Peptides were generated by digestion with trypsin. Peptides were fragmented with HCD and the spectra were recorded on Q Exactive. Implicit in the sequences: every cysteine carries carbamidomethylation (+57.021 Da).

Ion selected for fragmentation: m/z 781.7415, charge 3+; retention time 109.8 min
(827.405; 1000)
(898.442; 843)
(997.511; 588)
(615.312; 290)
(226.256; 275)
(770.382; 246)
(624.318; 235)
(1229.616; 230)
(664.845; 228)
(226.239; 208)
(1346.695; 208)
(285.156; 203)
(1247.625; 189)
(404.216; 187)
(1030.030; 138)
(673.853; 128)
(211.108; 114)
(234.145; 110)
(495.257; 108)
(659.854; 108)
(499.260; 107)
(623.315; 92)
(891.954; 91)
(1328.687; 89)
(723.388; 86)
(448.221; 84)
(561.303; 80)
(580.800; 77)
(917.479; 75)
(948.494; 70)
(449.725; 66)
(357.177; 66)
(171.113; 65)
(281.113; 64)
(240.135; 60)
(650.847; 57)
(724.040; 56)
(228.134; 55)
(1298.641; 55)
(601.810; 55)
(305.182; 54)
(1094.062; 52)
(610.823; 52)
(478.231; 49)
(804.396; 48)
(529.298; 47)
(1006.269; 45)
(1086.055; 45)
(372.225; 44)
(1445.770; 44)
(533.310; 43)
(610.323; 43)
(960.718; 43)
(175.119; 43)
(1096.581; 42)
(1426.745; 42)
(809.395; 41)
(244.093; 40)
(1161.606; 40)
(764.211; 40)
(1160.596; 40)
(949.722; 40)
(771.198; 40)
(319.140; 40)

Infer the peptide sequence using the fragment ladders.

Precursor neutral mass is 2342.203 Da (m/z 781.7415, charge state 3+).

Here is the y series, read from the C-terminus and starting from water plus a proton (19.018):
y2 234.145: +215.127 = a gap (could be K + S, in either order)
y3 305.182: +71.037 = A
y4 495.257: +190.075 = W(+3.99)
y5 623.315: +128.058 = Q
y6 770.382: +147.067 = F
y7 827.405: +57.023 = G
y8 898.442: +71.037 = A
y9 997.511: +99.069 = V
y10 1096.581: +99.070 = V
y12 1298.641: +202.060 = a gap (could be A + M, or D + S, in either order)
y13 1426.745: +128.104 = K
Taking the last y ion from MH+ leaves 916.46 = an unassigned stretch

b series from the N-terminal end, starting value H+ (1.007):
b ion 285.156: +284.149 = a gap (could be Q + R, in either order)
b ion 448.221: +163.065 = Y
b ion 561.303: +113.082 = L/I
b ion 804.396: +243.093 = a gap (could be D + Q, or E + N, or G + W, in either order)
b ion 917.479: +113.083 = L/I
b ion 1160.596: +243.117 = a gap (could be D + K, or G + W, or R + S, in either order)
b ion 1247.625: +87.029 = S
b ion 1346.695: +99.070 = V
b ion 1445.770: +99.075 = V

b 1160.596 plus y 1298.641 differs from the neutral mass plus two protons by 115.02 = D

Reading, N- to C-terminus: [284.149]YL[243.093]LKDSVVAGFQW(+3.99)A[215.127] (unresolved stretches are given as masses). Read L as L or I.

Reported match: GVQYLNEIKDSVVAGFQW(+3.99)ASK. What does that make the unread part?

284.149 = GVQ (calculated 284.148)
243.093 = NE (calculated 243.086)
215.127 = SK (calculated 215.127)
Whole peptide: calculated 2342.191 Da, measured 2342.203.

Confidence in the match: probable
Interpreted peaks: {"827.405": "y7", "898.442": "y8", "997.511": "y9", "615.312": "b11-H2O++", "770.382": "y6", "624.318": "b11++", "1229.616": "b11-H2O", "664.845": "b12-H2O++", "1346.695": "b12", "285.156": "b3", "1247.625": "b11", "1030.030": "y18++", "673.853": "b12++", "234.145": "y2", "495.257": "y4", "499.260": "y9++", "623.315": "y5", "891.954": "y16++", "1328.687": "b12-H2O", "723.388": "b13++", "448.221": "b4", "561.303": "b5", "580.800": "b10++", "917.479": "b8", "948.494": "y17++", "449.725": "y8++", "357.177": "internal-LNE", "171.113": "internal-VA", "228.134": "internal-VQ", "1298.641": "y12", "305.182": "y3", "1094.062": "y19++", "478.231": "y4-NH3", "804.396": "b7", "1445.770": "b13", "533.310": "a5", "1096.581": "y10", "1426.745": "y13", "809.395": "y7-H2O", "244.093": "internal-NE", "1161.606": "b10 M+1", "1160.596": "b10", "319.140": "internal-QW(+3.99)"}